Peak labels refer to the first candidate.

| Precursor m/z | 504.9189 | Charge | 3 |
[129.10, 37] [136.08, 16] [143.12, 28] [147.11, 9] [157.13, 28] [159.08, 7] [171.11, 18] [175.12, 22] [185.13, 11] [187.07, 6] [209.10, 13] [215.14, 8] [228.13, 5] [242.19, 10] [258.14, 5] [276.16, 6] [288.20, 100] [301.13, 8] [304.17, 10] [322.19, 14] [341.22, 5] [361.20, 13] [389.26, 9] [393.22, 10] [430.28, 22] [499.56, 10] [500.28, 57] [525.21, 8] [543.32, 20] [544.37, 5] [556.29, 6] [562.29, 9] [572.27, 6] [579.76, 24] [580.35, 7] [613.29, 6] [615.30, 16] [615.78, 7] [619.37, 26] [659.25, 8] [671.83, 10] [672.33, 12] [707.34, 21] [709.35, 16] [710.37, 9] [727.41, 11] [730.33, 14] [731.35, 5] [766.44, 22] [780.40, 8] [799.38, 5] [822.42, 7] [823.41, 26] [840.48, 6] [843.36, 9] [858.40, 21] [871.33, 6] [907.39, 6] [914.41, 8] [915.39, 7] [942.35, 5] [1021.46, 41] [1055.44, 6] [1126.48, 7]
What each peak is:
- 288.20: y2
- 500.28: y4
- 1021.46: y8
- 143.12: a2
- 157.13: int. AI-28
- 579.76: y9^2+
- 175.12: y1
- 707.34: y12^2+
- 858.40: y7
- 171.11: b2
- 136.08: imm(Y)
- 322.19: int. IAH
- 730.33: y6
- 209.10: int. AH
- 185.13: int. AI
- 671.83: y11^2+
- 393.22: int. AIAH
- 301.13: int. HY
Likeliest peptide: VAIAHYQDDPDLR
Probability: 99%
PTMs: none | Chemical formula: C66H101N19O22 | Share of listed intensity explained: 49% | Protein match: Tetraspanin-10 (TSPAN10, Q9H1Z9) | Organism: Homo sapiens | Observed mass: 1511.735 Da | Residues the ladder does not order: I3-A4, P10-D11

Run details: Taxonomy: Homo sapiens. The sample: material: retinal pigment epithelium, organelle-enriched fraction; clinical group: no AMD (Minnesota Grading System stage 1). Enzyme: trypsin. Instrument of acquisition: Orbitrap Fusion Lumos.